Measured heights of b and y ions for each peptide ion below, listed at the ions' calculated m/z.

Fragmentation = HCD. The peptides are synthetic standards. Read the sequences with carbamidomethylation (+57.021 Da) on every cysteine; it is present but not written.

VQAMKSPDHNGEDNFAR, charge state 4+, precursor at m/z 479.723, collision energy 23
175.119  90 = y1
197.116  70 = y3²⁺
228.134  350 = b2
246.156  400 = y2
254.137  20 = y4²⁺
299.171  100 = b3
311.651  10 = y5²⁺
323.173  20 = b6²⁺
370.178  40 = b10³⁺
389.185  10 = b11³⁺
393.224  320 = y3
424.518  20 = y11³⁺
430.212  40 = b4
432.200  80 = b12³⁺
453.529  40 = y12³⁺
470.542  50 = b13³⁺
496.227  80 = y13³⁺
507.267  140 = y4
508.556  100 = b14³⁺
530.234  50 = y9²⁺
539.907  60 = y14³⁺
554.764  20 = b10²⁺
557.579  190 = b15³⁺
563.586  999 = y15³⁺
606.273  360 = y16³⁺
622.294  140 = y5
636.274  160 = y11²⁺
647.796  80 = b12²⁺
679.790  150 = y12²⁺
705.309  280 = b13²⁺
743.837  70 = y13²⁺
751.337  20 = y6
762.331  340 = b14²⁺
808.358  40 = y7
809.357  20 = y14²⁺
922.401  10 = y8

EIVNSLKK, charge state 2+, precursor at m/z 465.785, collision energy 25
147.113  509 = y1
243.134  480 = b2
275.208  120 = y2
295.187  40 = y5²⁺
342.202  50 = b3
344.721  270 = y6²⁺
388.292  70 = y3
401.263  110 = y7²⁺
456.245  40 = b4
475.324  290 = y4
543.277  40 = b5
589.367  490 = y5
656.361  70 = b6
688.435  999 = y6
784.456  40 = b7
801.519  20 = y7

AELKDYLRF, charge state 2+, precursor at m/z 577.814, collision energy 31
166.086  20 = y1
201.087  450 = b2
314.171  40 = b3
322.187  50 = y2
421.232  220 = y6²⁺
435.271  60 = y3
477.774  400 = y7²⁺
495.274  60 = b8²⁺
542.295  70 = y8²⁺
557.293  60 = b5
598.335  350 = y4
713.362  999 = y5
833.440  10 = b7
841.457  589 = y6
954.541  350 = y7
1083.583  20 = y8

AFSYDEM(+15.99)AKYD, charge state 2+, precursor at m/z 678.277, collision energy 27
134.045  60 = y1
219.113  849 = b2
297.108  460 = y2
306.145  370 = b3
425.203  240 = y3
444.176  20 = y7²⁺
496.240  160 = y4
525.708  80 = y8²⁺
530.226  40 = b9²⁺
569.224  160 = y9²⁺
584.235  30 = b5
611.758  20 = b10²⁺
642.758  100 = y10²⁺
643.276  180 = y5
772.318  170 = y6
860.313  40 = b7
887.345  450 = y7
931.350  70 = b8
1050.408  340 = y8
1059.445  100 = b9
1137.440  999 = y9
1222.509  10 = b10
1284.509  20 = y10